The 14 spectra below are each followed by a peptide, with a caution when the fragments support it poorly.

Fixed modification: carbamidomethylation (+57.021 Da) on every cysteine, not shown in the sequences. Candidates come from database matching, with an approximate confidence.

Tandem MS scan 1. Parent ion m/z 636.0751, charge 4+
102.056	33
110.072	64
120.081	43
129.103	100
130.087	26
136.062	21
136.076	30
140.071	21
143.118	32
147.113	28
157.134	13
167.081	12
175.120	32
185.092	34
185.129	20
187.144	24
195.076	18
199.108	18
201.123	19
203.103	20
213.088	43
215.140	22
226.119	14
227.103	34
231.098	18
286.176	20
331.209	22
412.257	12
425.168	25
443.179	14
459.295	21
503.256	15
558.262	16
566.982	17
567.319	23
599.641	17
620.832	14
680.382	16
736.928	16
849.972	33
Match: ETETLAVPEIHVEQRPAT[+79.9663]PSKK as its M+1 isotope
Certainty: 85%
Not ruled out: none close
Formula: C107H179N30O39P; Theoretical neutral mass: 2539.2683 Da; Cleavages seen: 4 of 21; Neutral mass: 2540.271 Da (M+1 peak)
Peak annotations:
- a1, 102.06
- imm H, 110.07
- y1-H2O, 129.10
- y1-NH3, 130.09
- y1, 147.11
- a2, 203.10
- b2-H2O, 213.09
- b2, 231.10
- int. TLA, 286.18
- b4-H2O, 443.18
- y4, 459.30
- y15+++, 599.64
- y12-H3PO4++, 680.38
- y13-H3PO4++, 736.93
- y15-H3PO4++, 849.97

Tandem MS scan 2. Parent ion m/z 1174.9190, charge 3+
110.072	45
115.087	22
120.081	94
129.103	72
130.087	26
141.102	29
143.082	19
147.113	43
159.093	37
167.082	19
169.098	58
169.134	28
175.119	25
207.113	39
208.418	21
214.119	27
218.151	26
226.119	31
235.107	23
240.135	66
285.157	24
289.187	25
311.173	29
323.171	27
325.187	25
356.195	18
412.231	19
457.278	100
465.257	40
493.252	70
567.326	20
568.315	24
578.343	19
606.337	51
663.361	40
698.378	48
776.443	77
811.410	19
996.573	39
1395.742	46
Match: AAAAAHIGLPATSTWGTGS[+79.9663]PVGAPASGSPWKQPAAAK as its M+2 isotope
Certainty: 40%
Not ruled out: AAAAAHIGLPATS[+79.9663]TWGTGSPVGAPASGSPWKQPAAAK as its M+2 isotope [15%]; AAAAAHIGLPAT[+79.9663]STWGTGSPVGAPASGSPWKQPAAAK as its M+2 isotope [10%]; AAAAAHIGLPATST[+79.9663]WGTGSPVGAPASGSPWKQPAAAK as its M+2 isotope [10%]
Positional isomers that this scan does not fully resolve.
Neutral mass: 3521.735 Da (M+2 peak)
Peak annotations (first sequence):
- imm H, 110.07
- a2, 115.09
- y1-H2O, 129.10
- y1-NH3, 130.09
- int. PA-CO, 141.10
- b2, 143.08
- y1, 147.11
- imm W, 159.09
- int. PA, 169.10
- b3, 214.12
- y2, 218.15
- int. QP, 226.12
- int. APA, 240.14
- b4, 285.16
- y3, 289.19
- int. PAAA, 311.17
- int. PVGA, 325.19
- b5, 356.20
- y5, 457.28
- a6, 465.26
- b6, 493.25
- y6-NH3, 568.32
- a7, 578.34
- b7, 606.34
- b8, 663.36
- y14++, 698.38
- b9, 776.44
- y9, 996.57
- y14, 1395.74

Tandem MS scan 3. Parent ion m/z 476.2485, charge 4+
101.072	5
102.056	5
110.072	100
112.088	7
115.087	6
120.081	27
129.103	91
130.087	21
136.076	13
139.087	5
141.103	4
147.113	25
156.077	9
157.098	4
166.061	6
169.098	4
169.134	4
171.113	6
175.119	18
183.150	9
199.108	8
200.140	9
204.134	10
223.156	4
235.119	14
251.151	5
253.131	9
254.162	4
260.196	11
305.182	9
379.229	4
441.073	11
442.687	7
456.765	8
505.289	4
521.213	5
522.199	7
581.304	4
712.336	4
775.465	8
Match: AKT[+79.9663]PSGGLTPHAVRPVPH
Certainty: 50%
Not ruled out: AKTPSGGLT[+79.9663]PHAVRPVPH [20%]; AKTPS[+79.9663]GGLTPHAVRPVPH [15%]; NGVDKGVFEQPKGPSGGTK [5%]
Neutral mass: 1900.965 Da
Peak annotations (first sequence):
- imm H, 110.07
- imm R-NH3, 112.09
- y1, 156.08
- b2, 200.14
- y2-H2O, 235.12
- y2, 253.13
- y8++, 456.77
- y9++, 505.29
- b7-H3PO4, 581.30
- y7, 775.47

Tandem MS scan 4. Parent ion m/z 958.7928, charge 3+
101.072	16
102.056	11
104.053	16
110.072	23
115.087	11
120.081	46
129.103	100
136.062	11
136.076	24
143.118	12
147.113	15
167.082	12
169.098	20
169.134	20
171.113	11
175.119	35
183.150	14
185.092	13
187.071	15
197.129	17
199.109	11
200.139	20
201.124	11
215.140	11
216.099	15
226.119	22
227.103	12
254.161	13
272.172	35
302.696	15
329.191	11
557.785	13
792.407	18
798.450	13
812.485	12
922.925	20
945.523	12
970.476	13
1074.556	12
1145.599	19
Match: DAAKS[+79.9663]VVSFAVSDDQKAEFGVLQEPR as its M+1 isotope
Certainty: 50%
Not ruled out: DAAKSVVS[+79.9663]FAVSDDQKAEFGVLQEPR as its M+1 isotope [15%]; DAAKSVVSFAVS[+79.9663]DDQKAEFGVLQEPR as its M+1 isotope [15%]; DAAKS[+79.9663]VVSFAVSDDQ[+0.9840]KAEFGVLQEPR [5%]
Neutral mass: 2873.357 Da (M+1 peak)
Peak annotations (first sequence):
- imm Q, 101.07
- imm E, 102.06
- imm F, 120.08
- y1, 175.12
- b4-NH3++, 185.09
- b2, 187.07
- y2-H2O, 254.16
- y2, 272.17
- y7, 798.45
- y8, 945.52
- y9, 1074.56
- y10, 1145.60

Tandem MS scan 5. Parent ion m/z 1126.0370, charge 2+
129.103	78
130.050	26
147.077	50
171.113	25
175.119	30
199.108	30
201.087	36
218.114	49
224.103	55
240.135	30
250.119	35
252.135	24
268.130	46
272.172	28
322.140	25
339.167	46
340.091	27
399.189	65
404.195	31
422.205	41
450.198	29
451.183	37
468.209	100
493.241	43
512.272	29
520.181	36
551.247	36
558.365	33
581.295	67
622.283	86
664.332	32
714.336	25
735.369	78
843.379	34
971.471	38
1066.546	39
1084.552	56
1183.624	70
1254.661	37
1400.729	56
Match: ATS[+79.9663]PTAELPTTGVEEEKLVAQ
Certainty: 80%
Not ruled out: AT[+79.9663]SPTAELPTTGVEEEKLVAQ [10%]
Positional isomers that this scan does not fully resolve.
Neutral mass: 2250.059 Da
Peak annotations (first sequence):
- y1-NH3, 130.05
- y1, 147.08
- y2-NH3, 201.09
- y2, 218.11
- b4-H3PO4, 339.17
- b3, 340.09
- int. PTAE, 399.19
- int. PTAEL, 512.27
- b5-H2O, 520.18
- y5, 558.37
- y10-NH3, 1084.55
- y13, 1400.73

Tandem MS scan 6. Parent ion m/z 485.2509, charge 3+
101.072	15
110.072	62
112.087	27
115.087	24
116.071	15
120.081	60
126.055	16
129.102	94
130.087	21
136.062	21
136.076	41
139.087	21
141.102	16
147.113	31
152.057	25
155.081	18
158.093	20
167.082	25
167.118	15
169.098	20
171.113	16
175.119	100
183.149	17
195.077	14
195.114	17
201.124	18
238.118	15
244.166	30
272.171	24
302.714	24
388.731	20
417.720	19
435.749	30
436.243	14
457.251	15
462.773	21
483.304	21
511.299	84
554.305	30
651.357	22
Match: RVSS[+79.9663]VPPPPPGQR
Certainty: 55%
Not ruled out: RVS[+79.9663]SVPPPPPGQR [25%]
Positional isomers that this scan does not fully resolve.
Neutral mass: 1452.731 Da
Peak annotations (first sequence):
- imm Q, 101.07
- imm R-NH3, 112.09
- b2-NH3++, 120.08
- y1-NH3, 158.09
- y1, 175.12
- y4, 457.25
- b5-H3PO4, 511.30
- y5, 554.31
- y6, 651.36

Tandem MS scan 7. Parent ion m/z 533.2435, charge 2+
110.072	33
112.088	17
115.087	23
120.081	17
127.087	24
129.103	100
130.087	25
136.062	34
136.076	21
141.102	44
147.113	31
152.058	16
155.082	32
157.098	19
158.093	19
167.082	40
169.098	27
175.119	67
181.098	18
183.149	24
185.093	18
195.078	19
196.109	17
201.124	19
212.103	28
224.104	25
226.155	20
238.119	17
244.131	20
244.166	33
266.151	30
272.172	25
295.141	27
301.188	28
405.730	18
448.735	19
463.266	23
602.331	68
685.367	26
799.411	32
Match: APNT[+79.9663]PGFGPK
Certainty: 99%
Not ruled out: none close
Formula: C45H69N12O16P; Theoretical neutral mass: 1064.4692 Da; Cleavages seen: 5 of 9; Neutral mass: 1064.472 Da
Peak annotations:
- imm F, 120.08
- y1-H2O, 129.10
- y1-NH3, 130.09
- a2, 141.10
- y1, 147.11
- b2, 169.10
- y2-H2O, 226.16
- y2, 244.17
- y3, 301.19
- y9-H3PO4++, 448.74
- y6, 602.33
- y7-H3PO4, 685.37
- y8-H3PO4, 799.41

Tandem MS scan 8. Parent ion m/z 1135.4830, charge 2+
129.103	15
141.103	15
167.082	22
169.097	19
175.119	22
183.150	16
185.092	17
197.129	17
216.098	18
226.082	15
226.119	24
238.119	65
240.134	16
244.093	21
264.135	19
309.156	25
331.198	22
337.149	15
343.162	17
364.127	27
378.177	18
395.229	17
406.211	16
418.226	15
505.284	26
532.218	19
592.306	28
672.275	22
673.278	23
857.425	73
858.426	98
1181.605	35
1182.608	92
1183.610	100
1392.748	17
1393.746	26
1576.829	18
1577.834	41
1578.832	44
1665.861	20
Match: SSSVSQYASAQEEIESS[+79.9663]SPSK as its M+2 isotope
Certainty: 30%
Not ruled out: SSSVSQYASAQEEIES[+79.9663]SSPSK as its M+2 isotope [25%]
Positional isomers that this scan does not fully resolve.
Neutral mass: 2268.951 Da (M+2 peak)
Peak annotations (first sequence):
- y1-H2O, 129.10
- b3-H2O, 244.09
- y3, 331.20
- b4-H2O, 343.16
- y4, 418.23

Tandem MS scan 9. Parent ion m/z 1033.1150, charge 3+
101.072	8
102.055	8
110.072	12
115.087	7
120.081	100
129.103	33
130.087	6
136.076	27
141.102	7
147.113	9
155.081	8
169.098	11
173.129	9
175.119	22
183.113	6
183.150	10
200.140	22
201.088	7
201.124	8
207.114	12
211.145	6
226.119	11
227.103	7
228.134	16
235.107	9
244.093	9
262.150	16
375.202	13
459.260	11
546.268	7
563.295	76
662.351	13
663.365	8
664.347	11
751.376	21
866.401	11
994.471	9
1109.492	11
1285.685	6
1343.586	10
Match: NLFSS[+79.9663]VTAAEDNFLYSFDQDSTPGFSR as its M+2 isotope
Certainty: 25%
Not ruled out: NLFSSVT[+79.9663]AAEDNFLYSFDQDSTPGFSR as its M+2 isotope [20%]; NLFS[+79.9663]SVTAAEDNFLYSFDQDSTPGFSR as its M+2 isotope [20%]; NLFSSVTAAEDNFLY[+79.9663]SFDQDSTPGFSR as its M+2 isotope [20%]
Positional isomers that this scan does not fully resolve.
Neutral mass: 3096.323 Da (M+2 peak)
Peak annotations (first sequence):
- imm Q, 101.07
- imm E, 102.06
- imm F, 120.08
- imm Y, 136.08
- int. PG, 155.08
- int. VT-CO, 173.13
- y1, 175.12
- int. VT-H2O, 183.11
- a2, 200.14
- int. AE, 201.09
- int. VT, 201.12
- int. FS-CO, 207.11
- b2, 228.13
- int. FS, 235.11
- int. DQ, 244.09
- y2, 262.15
- b3, 375.20
- y5-NH3, 546.27
- y5, 563.30
- y6, 664.35
- y7, 751.38
- y8, 866.40
- y9, 994.47
- y10, 1109.49
- y12, 1343.59

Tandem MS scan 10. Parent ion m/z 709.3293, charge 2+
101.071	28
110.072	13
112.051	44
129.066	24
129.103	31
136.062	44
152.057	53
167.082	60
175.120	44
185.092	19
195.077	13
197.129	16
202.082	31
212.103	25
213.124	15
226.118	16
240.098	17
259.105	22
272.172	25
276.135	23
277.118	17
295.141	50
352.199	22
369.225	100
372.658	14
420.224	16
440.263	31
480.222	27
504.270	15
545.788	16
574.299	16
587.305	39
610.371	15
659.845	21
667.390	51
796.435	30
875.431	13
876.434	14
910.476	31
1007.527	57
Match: GATT[+79.9663]PNEGGLAPPR
Certainty: 90%
Not ruled out: GAT[+79.9663]TPNEGGLAPPR [10%]
Positional isomers that this scan does not fully resolve.
Formula: C56H93N18O23P; Theoretical neutral mass: 1416.6399 Da; Cleavages seen: 10 of 13; Neutral mass: 1416.644 Da
Peak annotations (first sequence):
- a2, 101.07
- b2, 129.07
- y1, 175.12
- b3-H2O, 212.10
- y2, 272.17
- y3-NH3, 352.20
- y3, 369.23
- y4, 440.26
- y10++, 504.27
- y11-H3PO4++, 545.79
- y6, 610.37
- y7, 667.39
- y8, 796.44
- y9, 910.48
- y10, 1007.53

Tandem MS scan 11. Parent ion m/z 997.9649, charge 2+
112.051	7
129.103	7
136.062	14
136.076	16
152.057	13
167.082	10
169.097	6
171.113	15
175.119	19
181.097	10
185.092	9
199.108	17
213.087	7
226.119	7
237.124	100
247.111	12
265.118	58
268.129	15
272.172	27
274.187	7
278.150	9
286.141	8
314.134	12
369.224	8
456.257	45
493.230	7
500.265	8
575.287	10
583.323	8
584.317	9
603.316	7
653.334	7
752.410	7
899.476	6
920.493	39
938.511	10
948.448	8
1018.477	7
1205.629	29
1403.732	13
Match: TYIDPTPSTPAVS[+79.9663]QPPSR as its M+1 isotope
Certainty: 95%
Not ruled out: none close
Formula: C84H133N22O32P; Theoretical neutral mass: 1992.9194 Da; Cleavages seen: 6 of 17; Neutral mass: 1993.915 Da (M+1 peak)
Peak annotations:
- imm Y, 136.08
- int. PS-H2O, 167.08
- int. PA, 169.10
- int. AV, 171.11
- y1, 175.12
- int. PT-H2O, 181.10
- int. PS, 185.09
- int. PT, 199.11
- int. DP, 213.09
- int. QP, 226.12
- a2, 237.12
- b2-H2O, 247.11
- b2, 265.12
- int. TPS-H2O, 268.13
- int. TPS, 286.14
- int. DPT, 314.13
- y4, 456.26
- b4, 493.23
- y5, 584.32
- y12-H3PO4++, 603.32
- y6-H3PO4, 653.33
- y7-H3PO4, 752.41
- y9-H3PO4, 920.49
- y9, 1018.48
- y12-H3PO4, 1205.63
- y14-H3PO4, 1403.73

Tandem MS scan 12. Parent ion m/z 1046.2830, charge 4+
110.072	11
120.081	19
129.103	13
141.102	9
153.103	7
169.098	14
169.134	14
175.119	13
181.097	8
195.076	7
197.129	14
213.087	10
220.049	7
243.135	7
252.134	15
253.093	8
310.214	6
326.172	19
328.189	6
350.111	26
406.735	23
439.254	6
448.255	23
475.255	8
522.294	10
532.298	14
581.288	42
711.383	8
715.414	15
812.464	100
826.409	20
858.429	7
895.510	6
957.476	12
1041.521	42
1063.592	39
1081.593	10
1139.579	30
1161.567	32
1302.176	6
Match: VDLFVHDPSEPAISHAPTPAPVIETIPAT[+79.9663]PPASSVVRER as its M+2 isotope
Certainty: 25%
Not ruled out: VDLFVHDPSEPAISHAPTPAPVIET[+79.9663]IPATPPASSVVRER as its M+2 isotope [10%]; VDLFVHDPSEPAISHAPTPAPVIETIPATPPASS[+79.9663]VVRER as its M+2 isotope [10%]; VDLFVHDPSEPAISHAPTPAPVIETIPATPPAS[+79.9663]SVVRER as its M+2 isotope [10%]
Positional isomers that this scan does not fully resolve.
Neutral mass: 4181.103 Da (M+2 peak)
Peak annotations (first sequence):
- imm H, 110.07
- imm F, 120.08
- y1, 175.12
- int. PVI, 310.21
- b3, 328.19
- int. PAT[+79.9663], 350.11
- int. PVIE, 439.25
- b4, 475.26
- b6, 711.38
- b7, 826.41
- b16++, 858.43
- b18++, 957.48
- b20++, 1041.52
- b22++, 1139.58

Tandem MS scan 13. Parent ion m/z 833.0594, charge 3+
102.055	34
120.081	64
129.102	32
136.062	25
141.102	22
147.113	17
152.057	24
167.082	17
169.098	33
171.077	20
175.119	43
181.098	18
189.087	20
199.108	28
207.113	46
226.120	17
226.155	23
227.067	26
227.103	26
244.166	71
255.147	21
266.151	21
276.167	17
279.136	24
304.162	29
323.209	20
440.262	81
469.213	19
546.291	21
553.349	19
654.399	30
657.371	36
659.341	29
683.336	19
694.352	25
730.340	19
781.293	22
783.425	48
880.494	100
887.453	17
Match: STSTLQSVSETQS[+79.9663]AEPETLPAPR as its M+1 isotope
Certainty: 30%
Not ruled out: STS[+79.9663]TLQSVSETQSAEPETLPAPR as its M+1 isotope [15%]; STST[+79.9663]LQSVSETQSAEPETLPAPR as its M+1 isotope [10%]; S[+79.9663]TSTLQSVSETQSAEPETLPAPR as its M+1 isotope [10%]
Positional isomers that this scan does not fully resolve.
Neutral mass: 2496.156 Da (M+1 peak)
Peak annotations (first sequence):
- imm E, 102.06
- b2-H2O, 171.08
- y1, 175.12
- b2, 189.09
- y2-NH3, 255.15
- int. PAP, 266.15
- y4, 440.26
- y5, 553.35
- y6, 654.40
- y13-NH3++, 730.34
- y7, 783.43
- y8, 880.49

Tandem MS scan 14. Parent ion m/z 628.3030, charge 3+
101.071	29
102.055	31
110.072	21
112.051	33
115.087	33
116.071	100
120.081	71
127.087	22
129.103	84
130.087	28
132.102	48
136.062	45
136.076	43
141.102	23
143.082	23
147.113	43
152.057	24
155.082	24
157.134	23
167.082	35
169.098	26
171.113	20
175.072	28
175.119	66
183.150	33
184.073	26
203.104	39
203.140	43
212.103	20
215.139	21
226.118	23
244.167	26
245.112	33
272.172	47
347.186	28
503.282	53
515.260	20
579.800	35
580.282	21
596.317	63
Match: DSSELLS[+79.9663]PTGPLTPASTK as its M+2 isotope
Certainty: 20%
Not ruled out: DSSELLSPTGPLT[+79.9663]PASTK as its M+2 isotope [15%]; DSSELLSPT[+79.9663]GPLTPASTK as its M+2 isotope [5%]
Positional isomers that this scan does not fully resolve.
Neutral mass: 1881.887 Da (M+2 peak)
Peak annotations (first sequence):
- imm E, 102.06
- y2-NH3++, 116.07
- y1-H2O, 129.10
- y1-NH3, 130.09
- y1, 147.11
- a2, 175.07
- y5, 503.28

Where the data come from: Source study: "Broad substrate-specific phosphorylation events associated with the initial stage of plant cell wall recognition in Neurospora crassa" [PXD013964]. The sample derives from Neurospora crassa. Protein cleavage by trypsin. The data come from Q Exactive.